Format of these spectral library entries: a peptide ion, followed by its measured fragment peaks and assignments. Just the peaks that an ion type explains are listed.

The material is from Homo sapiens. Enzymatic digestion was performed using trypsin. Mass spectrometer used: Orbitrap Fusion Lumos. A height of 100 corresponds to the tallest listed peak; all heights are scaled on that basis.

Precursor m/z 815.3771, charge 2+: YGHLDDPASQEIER
167.092|2.8 (internal GH-CO)
175.118|15.6 (y1)
195.087|7.2 (internal GH)
223.155|8.2 (internal HL-CO)
251.150|9.2 (internal HL)
308.172|2.1 (internal GHL)
340.140|6.7 (b3-H2O)
358.151|55.1 (b3)
366.176|3.0 (internal HLD)
417.245|4.0 (y3)
443.241|8.4 (a4)
471.236|10.9 (b4)
481.204|10.1 (internal HLDD)
586.263|8.8 (b5)
701.289|20.4 (b6)
705.334|16.2 (y12^2)
733.846|4.5 (y13^2)
734.349|6.5 (y13^2 13C)
761.381|5.9 (y6)
832.415|4.1 (y7)
912.441|3.2 (y8-NH3)
929.467|100.0 (y8)
1044.493|19.3 (y9)
1159.521|52.2 (y10)
1272.604|30.9 (y11)
Match probability: 0.99